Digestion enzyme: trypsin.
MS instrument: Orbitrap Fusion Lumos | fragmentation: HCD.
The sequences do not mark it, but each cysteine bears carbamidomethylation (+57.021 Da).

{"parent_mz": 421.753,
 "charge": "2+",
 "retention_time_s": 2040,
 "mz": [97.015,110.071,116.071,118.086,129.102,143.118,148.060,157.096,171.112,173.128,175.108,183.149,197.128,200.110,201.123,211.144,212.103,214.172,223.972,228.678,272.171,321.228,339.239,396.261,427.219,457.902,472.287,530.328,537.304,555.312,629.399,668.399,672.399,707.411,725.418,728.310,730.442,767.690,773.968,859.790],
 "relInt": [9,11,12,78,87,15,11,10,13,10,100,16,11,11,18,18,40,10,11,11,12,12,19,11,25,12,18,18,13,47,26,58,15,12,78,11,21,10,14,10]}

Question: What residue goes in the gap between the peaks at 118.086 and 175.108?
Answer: The separation is 57.022, consistent with glycine (G) at residue mass 57.021.

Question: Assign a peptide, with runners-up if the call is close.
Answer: KPITDLGV (95%)

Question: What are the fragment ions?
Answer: y1 +V 118.09, y2 +G 175.11, b3 +KPI 339.24, b5 +TD 555.31, b6 +L 668.40, b7 +G 725.42, y2-H2O 157.10, b3-H2O 321.23, b5-H2O 537.30, b7-H2O 707.41, int LG-CO 143.12, int LG 171.11, int PI-CO 183.15, int PI 211.14, int PITD 427.22

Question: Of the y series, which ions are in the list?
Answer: y1 and y2.

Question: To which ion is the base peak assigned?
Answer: m/z 175.108: y2, the last 2 residues (GV), charge 1+.

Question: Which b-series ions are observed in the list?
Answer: b3, b5, b6 and b7.